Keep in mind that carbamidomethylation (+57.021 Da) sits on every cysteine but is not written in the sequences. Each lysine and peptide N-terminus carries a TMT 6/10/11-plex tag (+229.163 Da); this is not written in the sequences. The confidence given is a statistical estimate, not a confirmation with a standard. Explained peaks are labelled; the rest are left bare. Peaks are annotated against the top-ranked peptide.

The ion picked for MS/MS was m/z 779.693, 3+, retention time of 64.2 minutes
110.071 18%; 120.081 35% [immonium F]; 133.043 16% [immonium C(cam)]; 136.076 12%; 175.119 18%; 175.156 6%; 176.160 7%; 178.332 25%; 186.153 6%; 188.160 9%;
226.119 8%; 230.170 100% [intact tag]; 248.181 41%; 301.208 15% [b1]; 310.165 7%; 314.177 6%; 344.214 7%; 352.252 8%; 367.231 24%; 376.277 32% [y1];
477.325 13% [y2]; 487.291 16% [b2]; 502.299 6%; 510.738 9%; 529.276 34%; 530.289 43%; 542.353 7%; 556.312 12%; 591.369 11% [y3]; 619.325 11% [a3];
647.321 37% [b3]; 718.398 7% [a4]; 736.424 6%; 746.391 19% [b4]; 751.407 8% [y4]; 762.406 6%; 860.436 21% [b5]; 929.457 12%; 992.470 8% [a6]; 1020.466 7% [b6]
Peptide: AWCVNCFACSTCNTK [0.99]
Modified residues: only the fixed ones
Formula: C92[13C]8H155N25[15N]2O29S4
Monoisotopic mass: 2336.0576 Da
Explained intensity: 51%
Bond coverage: 10 of 14
From protein: LIM and senescent cell antigen-like-containing domain protein 1 (LIMS1, P48059)
Precursor neutral mass: 2336.057 Da
Residues whose order the peaks leave open: F7-T11

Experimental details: The sample is from Homo sapiens. The sample: material: lower extremity artery. Proteolysis was carried out with trypsin. Peptides were fragmented with HCD and the spectra were recorded on TripleTOF 5600.